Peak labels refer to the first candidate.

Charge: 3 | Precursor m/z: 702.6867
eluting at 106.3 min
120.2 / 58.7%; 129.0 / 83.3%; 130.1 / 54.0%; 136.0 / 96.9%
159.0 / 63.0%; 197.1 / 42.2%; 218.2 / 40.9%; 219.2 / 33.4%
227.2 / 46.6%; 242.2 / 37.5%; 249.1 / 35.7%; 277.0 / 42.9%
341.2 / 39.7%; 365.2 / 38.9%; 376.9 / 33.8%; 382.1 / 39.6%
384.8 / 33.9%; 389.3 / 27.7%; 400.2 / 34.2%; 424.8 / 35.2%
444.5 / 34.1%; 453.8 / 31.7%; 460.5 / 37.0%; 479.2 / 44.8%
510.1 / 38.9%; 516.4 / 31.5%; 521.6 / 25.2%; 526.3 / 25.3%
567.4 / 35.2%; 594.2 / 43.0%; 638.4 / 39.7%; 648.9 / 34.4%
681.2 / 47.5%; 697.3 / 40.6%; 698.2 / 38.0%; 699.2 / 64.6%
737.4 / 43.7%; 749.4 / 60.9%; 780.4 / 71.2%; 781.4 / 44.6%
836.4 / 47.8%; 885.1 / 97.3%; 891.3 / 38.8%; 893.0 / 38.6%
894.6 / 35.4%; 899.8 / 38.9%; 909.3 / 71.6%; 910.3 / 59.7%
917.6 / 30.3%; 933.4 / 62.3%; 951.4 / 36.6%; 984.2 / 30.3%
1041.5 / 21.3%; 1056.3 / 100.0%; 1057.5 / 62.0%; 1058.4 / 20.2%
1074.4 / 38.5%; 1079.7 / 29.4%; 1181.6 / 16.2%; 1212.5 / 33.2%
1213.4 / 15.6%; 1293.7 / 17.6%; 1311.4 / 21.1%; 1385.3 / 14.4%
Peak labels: 218.2 -> y2 +AK; 365.2 -> y3 +F; 479.2 -> y4 +N; 594.2 -> y5 +D; 780.4 -> y6 +W; 909.3 -> y7 +E; 1056.3 -> y8 +F; 1212.5 -> y10 +GV; 1311.4 -> y11 +V; 933.4 -> y16++; 242.2 -> b2 +QI; 341.2 -> b3 +V; 894.6 -> b8; 951.4 -> b9 +G; 129.0 -> y1-H2O; 1293.7 -> y11-H2O; 120.2 -> F immonium; 159.0 -> W immonium; 781.4 -> y6 isotope; 1057.5 -> y8 isotope; 1213.4 -> y10 isotope
Call: QIVWNGPVGVFEWDNFAK
How sure: secure, 98%
Calculated mass: 2105.0371 Da
Matched intensity: 37%
Order not fixed by the main ion series: Q1-I2, W4-P7, A17-K18

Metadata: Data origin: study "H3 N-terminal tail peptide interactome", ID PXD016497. Source species: Xenopus laevis. Sample conditions: material: egg extract; extract: biotinylated H3.3 N-terminal tail peptide pull-down, streptavidin beads. Enzymatic digestion was performed using trypsin. Fragmentation: HCD; instrument: Orbitrap Fusion. Expect fragment mass errors of up to 0.5 m/z.